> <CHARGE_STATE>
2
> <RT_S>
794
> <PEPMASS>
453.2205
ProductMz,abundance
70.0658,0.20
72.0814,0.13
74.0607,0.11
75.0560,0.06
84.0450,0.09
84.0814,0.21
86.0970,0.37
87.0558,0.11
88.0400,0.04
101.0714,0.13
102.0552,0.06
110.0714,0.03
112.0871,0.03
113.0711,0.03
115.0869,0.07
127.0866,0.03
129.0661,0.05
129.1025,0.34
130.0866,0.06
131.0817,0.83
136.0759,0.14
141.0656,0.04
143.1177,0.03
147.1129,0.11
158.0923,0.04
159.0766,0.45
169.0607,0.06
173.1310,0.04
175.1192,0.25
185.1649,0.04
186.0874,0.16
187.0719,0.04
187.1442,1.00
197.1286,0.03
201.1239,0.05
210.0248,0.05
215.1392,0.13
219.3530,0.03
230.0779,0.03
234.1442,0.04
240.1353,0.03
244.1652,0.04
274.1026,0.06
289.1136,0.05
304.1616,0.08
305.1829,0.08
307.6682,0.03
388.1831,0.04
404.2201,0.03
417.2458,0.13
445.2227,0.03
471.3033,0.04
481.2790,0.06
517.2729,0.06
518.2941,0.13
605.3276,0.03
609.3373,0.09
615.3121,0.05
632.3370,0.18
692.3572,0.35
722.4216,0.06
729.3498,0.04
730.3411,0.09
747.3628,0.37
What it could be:
1. SADNTLER (99%)
Elemental formula: C35H60N12O16 | Mass error: +1.6 ppm | Explained intensity: 45% | Bonds covered: 6 of 7 | From protein: Membrane-associated guanylate kinase, WW and PDZ domain-containing protein 1 (MAGI1, Q96QZ7) | Species: Homo sapiens
Assigned peaks: y1 (175.1192) | y2 (304.1616) | y3 (417.2458) | y4 (518.2941) | y5 (632.3370) | y6 (747.3628) | b2 (159.0766) | b3 (274.1026) | y1-NH3 (158.0923) | y5-NH3 (615.3121) | y5-H2O^2+ (307.6682) | y6-H2O (729.3498) | y6-NH3 (730.3411) | b2-H2O (141.0656) | a2 (131.0817) | T immonium (74.0607) | E-H2O immonium (84.0450) | L/I immonium (86.0970) | N immonium (87.0558) | D immonium (88.0400) | E immonium (102.0552) | R-NH3 immonium (112.0871)

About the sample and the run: The biological source of the sample is Homo sapiens. Experimental condition: treatment: bait: biotinylated LINC00955 RNA probe. Peptides were generated by digestion with trypsin. Instrument: Q Exactive HF, HCD.